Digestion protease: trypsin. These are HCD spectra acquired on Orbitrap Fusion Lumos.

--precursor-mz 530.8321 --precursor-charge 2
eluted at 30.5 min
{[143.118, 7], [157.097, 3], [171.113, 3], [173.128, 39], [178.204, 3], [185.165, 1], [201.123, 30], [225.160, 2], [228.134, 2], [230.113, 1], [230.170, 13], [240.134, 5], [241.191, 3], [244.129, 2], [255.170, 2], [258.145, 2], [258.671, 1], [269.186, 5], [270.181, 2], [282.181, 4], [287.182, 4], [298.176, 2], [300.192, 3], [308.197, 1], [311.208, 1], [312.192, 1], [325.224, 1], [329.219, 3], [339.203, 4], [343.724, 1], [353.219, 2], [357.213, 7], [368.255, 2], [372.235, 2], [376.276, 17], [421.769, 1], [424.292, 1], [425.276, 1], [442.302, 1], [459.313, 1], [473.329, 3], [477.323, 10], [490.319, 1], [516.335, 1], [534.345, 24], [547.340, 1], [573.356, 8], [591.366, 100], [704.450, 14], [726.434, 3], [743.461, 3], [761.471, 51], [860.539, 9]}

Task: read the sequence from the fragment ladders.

The precursor ion at m/z 530.8321 carries charge 2+, so its neutral mass is 1059.650 Da.

The y ions, taken from the C-terminus, build up from water plus a proton (19.018):
y1 376.276: +357.258 = K(+229.16)
y2 477.323: +101.047 = T
y3 534.345: +57.022 = G
y4 591.366: +57.021 = G
y5 704.450: +113.084 = L/I
y6 761.471: +57.021 = G
y7 860.539: +99.068 = V
The gap from the last y ion to the whole peptide (MH+) is 200.12, which corresponds to a gap (could be L/I + S, or T + V, in either order)

From a start of one proton (1.007), the b ions read from the N-terminal end:
b2 201.123: +200.116 = a gap (could be L/I + S, or T + V, in either order)
b3 300.192: +99.069 = V
b4 357.213: +57.021 = G

Together the steps give (200.116 Da)VGLGGTK[TMT6plex], with each open stretch written as its mass. L is written for L/I.

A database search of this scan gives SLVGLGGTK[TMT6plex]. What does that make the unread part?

- SL: calculated 200.116, observed 200.116
Calculated mass 1059.649 Da; observed 1059.650 Da.

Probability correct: 99%
Ion assignments:
mz,ion
143.118,GL-CO internal
157.097,VG internal
171.113,GL internal
173.128,a_2
201.123,b_2
228.134,GLG internal
230.170,tag ion
270.181,LVG internal
282.181,b_3-H2O
287.182,y_4-H2O++
300.192,b_3
329.219,a_4
339.203,b_4-H2O
343.724,y_5-H2O++
357.213,b_4
372.235,y_6-H2O++
376.276,y_1
421.769,y_7-H2O++
459.313,y_2-H2O
477.323,y_2
516.335,y_3-H2O
534.345,y_3
573.356,y_4-H2O
591.366,y_4
704.450,y_5
743.461,y_6-H2O
761.471,y_6
860.539,y_7